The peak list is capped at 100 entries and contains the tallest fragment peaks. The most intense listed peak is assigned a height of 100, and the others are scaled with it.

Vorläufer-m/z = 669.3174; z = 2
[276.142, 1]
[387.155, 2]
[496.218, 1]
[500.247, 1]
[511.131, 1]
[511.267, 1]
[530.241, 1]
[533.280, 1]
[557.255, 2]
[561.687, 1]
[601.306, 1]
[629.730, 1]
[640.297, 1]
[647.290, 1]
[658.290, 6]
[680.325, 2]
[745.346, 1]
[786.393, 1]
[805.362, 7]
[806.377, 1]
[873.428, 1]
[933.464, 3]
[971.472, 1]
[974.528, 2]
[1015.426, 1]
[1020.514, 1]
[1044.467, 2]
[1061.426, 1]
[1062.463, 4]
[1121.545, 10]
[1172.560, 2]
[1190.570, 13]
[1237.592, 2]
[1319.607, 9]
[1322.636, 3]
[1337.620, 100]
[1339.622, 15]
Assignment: TDTSKFTGSHKE (very high)
Theoretical neutral mass: 1336.6259 Da | Explained intensity: 66% | Bond coverage: 6 of 11 | Source protein: Tubulin polymerization-promoting protein (Tppp, Q7TQD2) | Species: Mus musculus | Observed mass: 1336.620 Da
Interpreted peaks: {"387.155": "b4-H2O", "500.247": "y4", "640.297": "y6-H2O", "680.325": "b6", "933.464": "y8", "1020.514": "y9", "1044.467": "b10-H2O", "1121.545": "y10", "1172.560": "b11-H2O", "1190.570": "b11", "1337.620": "p"}

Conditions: The sample was taken from Mus musculus. The peptides were not produced by a protease digestion step. The instrument was timsTOF Pro.